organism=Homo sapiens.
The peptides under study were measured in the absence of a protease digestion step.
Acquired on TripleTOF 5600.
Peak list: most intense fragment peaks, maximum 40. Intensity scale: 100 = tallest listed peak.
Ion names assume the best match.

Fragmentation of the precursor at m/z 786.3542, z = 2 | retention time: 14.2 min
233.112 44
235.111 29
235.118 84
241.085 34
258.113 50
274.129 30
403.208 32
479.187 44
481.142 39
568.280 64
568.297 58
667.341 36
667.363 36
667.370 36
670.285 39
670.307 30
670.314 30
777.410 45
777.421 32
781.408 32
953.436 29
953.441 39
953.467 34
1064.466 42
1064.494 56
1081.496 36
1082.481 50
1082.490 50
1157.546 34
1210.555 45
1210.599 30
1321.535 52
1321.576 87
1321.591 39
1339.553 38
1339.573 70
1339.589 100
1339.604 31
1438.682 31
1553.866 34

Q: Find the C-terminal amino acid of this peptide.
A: It is aspartate (D).

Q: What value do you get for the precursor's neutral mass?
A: 1570.694 Da, where the mass equals 2 times (m/z − 1.00728).

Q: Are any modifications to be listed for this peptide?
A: No, none.

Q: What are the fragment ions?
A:
  233.11 y2+
  235.12 b2+
  568.28 b5+
  667.36 b6+
  781.41 b7+
  953.44 b9+
  1082.49 b10+
  1210.56 b11+
  1339.59 b12+
  670.31 b12++
  1438.68 b13+
  403.21 b4-H2O+
  1064.47 b10-H2O+
  1321.58 b12-H2O+
  258.11 EQ internal

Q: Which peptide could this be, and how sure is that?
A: HPSVFVNGDEQEVD
Probability: 0.99